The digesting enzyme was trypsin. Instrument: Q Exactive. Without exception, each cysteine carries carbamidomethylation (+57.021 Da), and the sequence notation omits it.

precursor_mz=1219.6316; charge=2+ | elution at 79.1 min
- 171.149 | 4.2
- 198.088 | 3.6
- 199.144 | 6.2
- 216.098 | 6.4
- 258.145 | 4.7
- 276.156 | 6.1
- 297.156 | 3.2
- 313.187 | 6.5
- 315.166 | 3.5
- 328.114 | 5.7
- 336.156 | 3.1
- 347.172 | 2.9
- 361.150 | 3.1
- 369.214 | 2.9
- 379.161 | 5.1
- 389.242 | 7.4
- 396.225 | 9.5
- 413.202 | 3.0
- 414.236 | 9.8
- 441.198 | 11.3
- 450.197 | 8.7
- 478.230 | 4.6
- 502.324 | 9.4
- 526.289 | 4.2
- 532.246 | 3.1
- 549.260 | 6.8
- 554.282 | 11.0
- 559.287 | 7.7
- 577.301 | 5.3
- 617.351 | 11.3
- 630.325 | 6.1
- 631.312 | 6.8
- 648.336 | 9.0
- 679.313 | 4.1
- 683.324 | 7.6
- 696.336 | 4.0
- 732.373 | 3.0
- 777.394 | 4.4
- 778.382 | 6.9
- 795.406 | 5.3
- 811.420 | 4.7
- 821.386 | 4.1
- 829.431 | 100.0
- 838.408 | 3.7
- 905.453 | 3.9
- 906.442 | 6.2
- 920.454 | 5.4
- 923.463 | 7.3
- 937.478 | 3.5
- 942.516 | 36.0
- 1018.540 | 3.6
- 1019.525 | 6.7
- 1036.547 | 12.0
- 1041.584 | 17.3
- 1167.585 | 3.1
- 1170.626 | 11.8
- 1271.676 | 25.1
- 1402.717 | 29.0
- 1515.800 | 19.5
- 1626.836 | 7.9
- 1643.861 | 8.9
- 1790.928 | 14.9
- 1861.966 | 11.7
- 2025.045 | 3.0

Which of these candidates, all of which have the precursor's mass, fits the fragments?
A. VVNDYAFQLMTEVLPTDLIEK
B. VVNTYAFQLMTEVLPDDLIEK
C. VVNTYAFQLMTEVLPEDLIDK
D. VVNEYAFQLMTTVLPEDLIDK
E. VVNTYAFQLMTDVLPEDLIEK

The answer is VVNTYAFQLMTEVLPDDLIEK, option B.

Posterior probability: 0.99
Identified fragments:
y7	829.431
y8	942.516
y12	1402.717
y11	1271.676
y13	1515.800
y9	1041.584
y15	1790.928
b9	1036.547
y10	1170.626
y16	1861.966
int LPDD	441.198
y5	617.351
int PDDLI	554.282
b4	414.236
b4-H2O	396.225
y4	502.324
b6	648.336
y14	1643.861
int NTYA	450.197
y14-NH3	1626.836
b5-H2O	559.287
int PDDLIE	683.324
y3	389.242
b8	923.463
b7-NH3	778.382
b6-NH3	631.312
b9-NH3	1019.525
b3	313.187
int NT	216.098
b8-NH3	906.442
b2	199.144
y2	276.156
b6-H2O	630.325
int PDD	328.114
b7	795.406
b5	577.301
int NTY	379.161
y2-H2O	258.145
y7-H2O	811.420
int VNTY	478.230
b7-H2O	777.394
a2	171.149
b8-H2O	905.453
b9-H2O	1018.540
int NT-H2O	198.088
int VNT	315.166
int VNT-H2O	297.156
int NTY-H2O	361.150
b10	1167.585
int TYA	336.156
y6	732.373
y17	2025.045
int AFQ	347.172